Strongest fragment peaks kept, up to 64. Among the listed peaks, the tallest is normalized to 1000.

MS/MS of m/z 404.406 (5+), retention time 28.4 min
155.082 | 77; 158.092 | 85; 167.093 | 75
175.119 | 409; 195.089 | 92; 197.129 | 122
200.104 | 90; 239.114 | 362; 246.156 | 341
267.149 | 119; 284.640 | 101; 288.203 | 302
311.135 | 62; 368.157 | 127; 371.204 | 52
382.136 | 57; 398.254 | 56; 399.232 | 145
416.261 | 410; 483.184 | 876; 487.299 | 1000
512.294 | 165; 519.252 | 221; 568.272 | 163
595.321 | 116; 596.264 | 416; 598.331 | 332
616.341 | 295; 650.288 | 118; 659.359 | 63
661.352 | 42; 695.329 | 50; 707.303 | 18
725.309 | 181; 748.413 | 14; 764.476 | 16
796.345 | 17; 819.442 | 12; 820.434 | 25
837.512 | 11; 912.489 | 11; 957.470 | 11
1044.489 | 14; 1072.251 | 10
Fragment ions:
- 158.092: y1-NH3
- 175.119: y1
- 246.156: y2
- 371.204: VRD internal
- 519.252: y5
- 595.321: b5-NH3
- 650.288: y6
- 748.413: b7-H2O
- 819.442: b8-H2O
- 820.434: b8-NH3
- 1044.489: y10
Assignment: QIVRDPGAHSLGHMGTDAR, 0.90
Molecular formula: C83H136N30O27S
Calculated mass: 2016.9912 Da
Explained intensity: 19%
Bond coverage: 5 of 18
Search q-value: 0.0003
From protein: Transcription factor 20 (Tcf20, Q9EPQ8)
Neutral mass: 2016.994 Da
Apparently also in the isolation window: THEDIEAQIR (3+), giving b2 239.114, y2 288.203, b3 368.157, y3 416.261, b4 483.184, y4 487.299, b5 596.264, y5 616.341, b6 725.309, b7 796.345

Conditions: This one is from Mus musculus. Conditions of this sample: material: nuclear extract; extract: GFP-trap immunoprecipitate. Proteins were subjected to digestion with trypsin. How were the spectra acquired? On Q Exactive HF-X, using HCD.